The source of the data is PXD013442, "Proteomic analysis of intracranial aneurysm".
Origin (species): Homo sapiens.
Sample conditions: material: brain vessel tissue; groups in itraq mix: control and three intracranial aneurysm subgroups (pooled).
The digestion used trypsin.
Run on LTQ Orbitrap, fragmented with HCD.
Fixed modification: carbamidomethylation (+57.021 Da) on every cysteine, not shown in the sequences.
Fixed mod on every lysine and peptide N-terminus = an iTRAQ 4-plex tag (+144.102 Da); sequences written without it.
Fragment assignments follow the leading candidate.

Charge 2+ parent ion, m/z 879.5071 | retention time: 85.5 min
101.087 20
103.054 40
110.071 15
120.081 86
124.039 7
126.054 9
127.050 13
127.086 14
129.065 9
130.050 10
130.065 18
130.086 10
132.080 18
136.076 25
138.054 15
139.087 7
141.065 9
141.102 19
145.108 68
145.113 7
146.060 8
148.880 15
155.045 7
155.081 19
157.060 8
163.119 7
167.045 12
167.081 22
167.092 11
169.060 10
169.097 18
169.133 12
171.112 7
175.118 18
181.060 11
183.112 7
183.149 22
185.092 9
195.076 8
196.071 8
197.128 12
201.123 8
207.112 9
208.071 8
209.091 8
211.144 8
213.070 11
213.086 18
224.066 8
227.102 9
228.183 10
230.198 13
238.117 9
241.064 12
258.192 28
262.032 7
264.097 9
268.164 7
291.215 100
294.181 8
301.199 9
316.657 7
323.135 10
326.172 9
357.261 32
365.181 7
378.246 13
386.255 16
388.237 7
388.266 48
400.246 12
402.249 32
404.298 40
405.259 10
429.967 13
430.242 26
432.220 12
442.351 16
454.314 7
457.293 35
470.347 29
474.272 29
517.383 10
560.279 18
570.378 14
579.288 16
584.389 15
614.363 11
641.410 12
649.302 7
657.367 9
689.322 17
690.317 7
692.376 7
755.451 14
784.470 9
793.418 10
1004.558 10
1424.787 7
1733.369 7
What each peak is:
y1	175.118
y3	432.220
y4	579.288
y5	692.376
y6	793.418
b1	258.192
b2	357.261
b3	470.347
b4	584.389
b5	641.410
b6	755.451
a1	230.198
a3	442.351
F immonium	120.081
cleaved tag	145.108
Top hit: LVINGNPITIFQER
Certainty: confident
Runners-up: nothing close
Mods: only the fixed ones
Chemical formula: C77[13C]3H132N21[15N]O22
Precursor mass error: +2.2 ppm
Intensity explained: 24%
Taxon: Homo sapiens
Measured neutral mass: 1757.000 Da
Order taken from the database: P7-I8, Q12-E13